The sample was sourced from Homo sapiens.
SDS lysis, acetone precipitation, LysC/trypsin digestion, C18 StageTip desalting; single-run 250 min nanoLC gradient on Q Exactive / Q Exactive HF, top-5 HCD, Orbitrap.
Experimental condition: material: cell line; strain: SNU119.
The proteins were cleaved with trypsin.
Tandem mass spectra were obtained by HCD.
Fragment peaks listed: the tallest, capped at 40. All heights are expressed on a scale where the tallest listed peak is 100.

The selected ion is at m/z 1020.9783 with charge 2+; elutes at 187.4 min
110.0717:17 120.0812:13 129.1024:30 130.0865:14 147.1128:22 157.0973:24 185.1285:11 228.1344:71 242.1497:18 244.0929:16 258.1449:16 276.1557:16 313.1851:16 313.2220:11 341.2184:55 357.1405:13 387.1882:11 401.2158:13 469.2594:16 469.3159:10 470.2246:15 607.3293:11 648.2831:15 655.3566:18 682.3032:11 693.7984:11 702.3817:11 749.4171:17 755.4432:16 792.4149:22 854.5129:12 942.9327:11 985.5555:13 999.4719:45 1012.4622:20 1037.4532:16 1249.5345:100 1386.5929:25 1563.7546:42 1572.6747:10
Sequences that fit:
1. [+43.0058]-LALQWHPDNFQNEEEK, secure, 99%
Modified residues: carbamylation on the N-terminus; Calculated monoisotopic mass: 2039.9337 Da; Mass error: +4.1 ppm; Explained intensity: 71%; Organism: Homo sapiens
Peaks accounted for: [(147.1128, "y1"), (276.1557, "y2"), (648.2831, "y5"), (1037.4532, "y8"), (1249.5345, "y10"), (1386.5929, "y11"), (693.7984, "y11^2+"), (1572.6747, "y12"), (942.9327, "y15^2+"), (157.0973, "b1"), (228.1344, "b2"), (341.2184, "b3"), (655.3566, "b5"), (792.4149, "b6"), (130.0865, "y1-NH3"), (258.1449, "y2-H2O"), (387.1882, "y3-H2O"), (129.1024, "a1"), (313.2220, "a3"), (1012.4622, "p-NH3^2+"), (185.1285, "int. AL"), (242.1497, "int. LQ"), (244.0929, "int. NE"), (313.1851, "int. ALQ"), (110.0717, "H immonium"), (120.0812, "F immonium")]